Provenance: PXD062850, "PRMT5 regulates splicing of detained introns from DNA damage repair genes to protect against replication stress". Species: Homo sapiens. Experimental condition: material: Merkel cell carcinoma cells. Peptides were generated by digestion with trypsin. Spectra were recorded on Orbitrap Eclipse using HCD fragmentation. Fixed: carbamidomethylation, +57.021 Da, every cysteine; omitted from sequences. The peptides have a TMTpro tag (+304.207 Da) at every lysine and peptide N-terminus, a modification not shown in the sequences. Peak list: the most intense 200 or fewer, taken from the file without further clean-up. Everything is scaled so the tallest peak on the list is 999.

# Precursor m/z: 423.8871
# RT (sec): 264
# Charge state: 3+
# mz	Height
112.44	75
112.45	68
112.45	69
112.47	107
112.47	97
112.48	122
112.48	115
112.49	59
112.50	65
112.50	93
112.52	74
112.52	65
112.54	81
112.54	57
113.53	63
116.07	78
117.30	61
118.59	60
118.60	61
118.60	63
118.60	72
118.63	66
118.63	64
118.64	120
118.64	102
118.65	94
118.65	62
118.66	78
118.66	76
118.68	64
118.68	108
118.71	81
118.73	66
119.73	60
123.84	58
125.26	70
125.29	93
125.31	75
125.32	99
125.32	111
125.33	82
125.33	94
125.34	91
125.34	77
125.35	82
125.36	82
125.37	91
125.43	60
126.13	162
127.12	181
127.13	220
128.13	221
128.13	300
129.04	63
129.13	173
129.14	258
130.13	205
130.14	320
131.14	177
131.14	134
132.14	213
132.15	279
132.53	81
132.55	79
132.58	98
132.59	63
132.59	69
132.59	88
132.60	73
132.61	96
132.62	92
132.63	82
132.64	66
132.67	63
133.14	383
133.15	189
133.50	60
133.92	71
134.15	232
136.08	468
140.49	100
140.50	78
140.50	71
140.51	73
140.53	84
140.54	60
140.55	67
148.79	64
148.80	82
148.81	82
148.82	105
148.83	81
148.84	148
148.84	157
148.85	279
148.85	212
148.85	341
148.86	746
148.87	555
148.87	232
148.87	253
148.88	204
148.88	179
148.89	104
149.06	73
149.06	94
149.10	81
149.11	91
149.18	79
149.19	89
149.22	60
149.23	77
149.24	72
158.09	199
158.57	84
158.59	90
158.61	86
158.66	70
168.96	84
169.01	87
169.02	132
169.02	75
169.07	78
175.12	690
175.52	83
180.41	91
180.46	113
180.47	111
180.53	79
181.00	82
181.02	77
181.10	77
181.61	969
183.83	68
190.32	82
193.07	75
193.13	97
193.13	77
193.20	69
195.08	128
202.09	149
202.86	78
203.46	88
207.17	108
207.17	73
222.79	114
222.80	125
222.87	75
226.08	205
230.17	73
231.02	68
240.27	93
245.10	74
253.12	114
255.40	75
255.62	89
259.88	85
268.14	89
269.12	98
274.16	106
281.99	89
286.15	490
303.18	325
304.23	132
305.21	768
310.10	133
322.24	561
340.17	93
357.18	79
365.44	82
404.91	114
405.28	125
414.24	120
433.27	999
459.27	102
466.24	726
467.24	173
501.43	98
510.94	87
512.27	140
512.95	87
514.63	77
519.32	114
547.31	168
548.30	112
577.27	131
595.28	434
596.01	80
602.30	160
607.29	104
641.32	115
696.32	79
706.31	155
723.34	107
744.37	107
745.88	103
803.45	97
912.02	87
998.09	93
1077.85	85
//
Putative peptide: QNQEYQR, probability 0.99
Matched intensity: 35%; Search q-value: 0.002; Protein match: Keratin, type I cytoskeletal 19 (KRT19, P08727); Protein positions: 359-365; Measured neutral mass: 1268.639 Da
Fragment matches: 433.27 -> b1, 305.21 -> cleaved tag, 466.24 -> y3, 175.12 -> y1, 286.15 -> y2-NH3, 136.08 -> Imm-Y, 595.28 -> y4, 133.14 -> reporter, 303.18 -> y2, 130.14 -> reporter, 128.13 -> reporter, 132.15 -> reporter, 129.14 -> reporter, 134.15 -> reporter, 128.13 -> reporter, 127.13 -> reporter, 132.14 -> reporter, 130.13 -> reporter, 158.09 -> y1-NH3, 133.15 -> reporter, 127.12 -> reporter, 131.14 -> reporter, 129.13 -> reporter, 467.24 -> y3 M+1, 547.31 -> b2, 126.13 -> reporter, 706.31 -> y5-NH3, 131.14 -> reporter, 577.27 -> y4-H2O, 405.28 -> a1, 519.32 -> a2, 723.34 -> y5